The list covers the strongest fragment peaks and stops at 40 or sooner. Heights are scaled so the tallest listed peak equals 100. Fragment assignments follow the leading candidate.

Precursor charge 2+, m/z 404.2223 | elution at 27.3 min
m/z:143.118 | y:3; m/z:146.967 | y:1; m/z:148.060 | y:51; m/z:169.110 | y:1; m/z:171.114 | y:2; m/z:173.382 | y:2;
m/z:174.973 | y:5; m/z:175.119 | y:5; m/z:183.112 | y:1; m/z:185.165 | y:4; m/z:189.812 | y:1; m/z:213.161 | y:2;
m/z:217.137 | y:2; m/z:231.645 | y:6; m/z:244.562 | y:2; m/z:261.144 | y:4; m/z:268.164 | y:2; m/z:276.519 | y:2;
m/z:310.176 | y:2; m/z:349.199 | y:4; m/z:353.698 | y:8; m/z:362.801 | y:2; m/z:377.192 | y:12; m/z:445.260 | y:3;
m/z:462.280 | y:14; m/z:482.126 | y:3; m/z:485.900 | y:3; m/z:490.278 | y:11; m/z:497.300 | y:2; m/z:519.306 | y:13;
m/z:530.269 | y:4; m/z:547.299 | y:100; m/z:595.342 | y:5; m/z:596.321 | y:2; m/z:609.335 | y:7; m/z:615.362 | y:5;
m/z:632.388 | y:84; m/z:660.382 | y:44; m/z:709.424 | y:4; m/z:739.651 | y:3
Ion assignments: y1 (148.060), y2 (261.144), b3 (377.192), b4 (490.278), b5 (547.299), b6 (660.382), b5-NH3 (530.269), a3 (349.199), a4 (462.280), a5 (519.306), a6 (632.388), int(IG-CO) (143.118), int(IG) (171.114)
Matches:
#1 RGYIGLE (fairly confident, 90%)
Modified residues: none | Calculated mass: 806.4287 Da | Mass error: +1.7 ppm | Explained intensity: 80% | Bonds covered: 4 of 6 | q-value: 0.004 | Neutral mass: 806.430 Da | Specificity: one end was not made by the enzyme | Order not shown by the fragments: R1-Y3

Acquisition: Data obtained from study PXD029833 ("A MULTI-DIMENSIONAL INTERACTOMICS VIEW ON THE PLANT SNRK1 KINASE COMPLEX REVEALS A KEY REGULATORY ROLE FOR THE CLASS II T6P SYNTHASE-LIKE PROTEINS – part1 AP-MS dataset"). Material from Arabidopsis thaliana was analysed. Protein cleavage by trypsin.